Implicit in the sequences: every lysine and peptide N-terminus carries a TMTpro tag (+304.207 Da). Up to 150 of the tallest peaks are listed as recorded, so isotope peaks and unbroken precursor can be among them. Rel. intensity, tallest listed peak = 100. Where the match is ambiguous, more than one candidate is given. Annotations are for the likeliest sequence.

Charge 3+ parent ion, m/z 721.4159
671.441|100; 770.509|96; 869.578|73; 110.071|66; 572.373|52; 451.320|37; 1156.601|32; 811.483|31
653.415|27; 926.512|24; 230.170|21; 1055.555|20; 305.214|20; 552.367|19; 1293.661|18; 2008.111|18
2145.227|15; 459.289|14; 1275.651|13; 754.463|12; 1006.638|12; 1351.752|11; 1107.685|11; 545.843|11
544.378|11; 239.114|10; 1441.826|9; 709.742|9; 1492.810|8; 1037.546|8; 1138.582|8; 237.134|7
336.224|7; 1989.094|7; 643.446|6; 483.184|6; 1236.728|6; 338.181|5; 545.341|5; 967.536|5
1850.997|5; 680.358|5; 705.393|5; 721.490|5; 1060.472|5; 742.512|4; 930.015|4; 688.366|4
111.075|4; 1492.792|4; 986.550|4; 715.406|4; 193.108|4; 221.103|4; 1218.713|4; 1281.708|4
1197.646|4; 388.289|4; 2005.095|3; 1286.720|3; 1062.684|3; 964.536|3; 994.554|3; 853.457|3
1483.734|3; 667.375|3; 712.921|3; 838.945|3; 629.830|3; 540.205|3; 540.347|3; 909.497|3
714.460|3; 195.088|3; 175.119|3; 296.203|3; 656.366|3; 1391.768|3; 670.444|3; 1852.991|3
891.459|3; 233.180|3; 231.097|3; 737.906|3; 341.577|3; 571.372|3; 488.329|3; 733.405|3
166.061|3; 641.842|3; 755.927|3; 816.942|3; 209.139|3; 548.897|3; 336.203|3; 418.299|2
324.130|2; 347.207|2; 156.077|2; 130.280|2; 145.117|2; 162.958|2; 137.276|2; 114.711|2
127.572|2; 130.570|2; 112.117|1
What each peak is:
451.320  y1 +K
552.367  y2 +T
653.415  y3 +T
754.463  y4 +T
811.483  y5 +G
926.512  y6 +D
1055.555  y7 +E
1156.601  y8 +T
1293.661  y9 +H
459.289  b2 +PG
572.373  b3 +L
671.441  b4 +V
770.509  b5 +V
869.578  b6 +V
1006.638  b7 +H
1107.685  b8 +T
1236.728  b9 +E
1351.752  b10 +D
1037.546  y7-H2O
1138.582  y8-H2O
1275.651  y9-H2O
545.341  b8-H2O++
1218.713  b9-H2O
667.375  b10-H2O++
544.378  a3
643.446  a4
742.512  a5
715.406  p-H2O+++
209.139  int VH-CO
221.103  int HT-H2O
231.097  int TE
237.134  int VH
239.114  int HT
336.203  int VVH
338.181  int VHT
483.184  int HTED
110.071  imm. H
305.214  intact tag
111.075  imm. H isotope
Best match: PGLVVVHTEDGTTTK (near certain)
PTMs: only the fixed ones | Theoretical neutral mass: 2161.2240 Da | Backbone bonds with an ion: 13 of 14 | Protein: ATP synthase F(1) complex subunit delta, mitochondrial (Atp5f1d, Q9D3D9) | Location: 82-96 | Order taken from the database: P1-G2

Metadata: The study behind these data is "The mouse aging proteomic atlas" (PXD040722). The sample analysed here came from Mus musculus. Experimental condition: strain: C57BL/6J; genotype: wild type; mixed in run: ages 6, 15, 24 and 30 months. Proteins were subjected to digestion with trypsin. Data were collected on Orbitrap Fusion Lumos.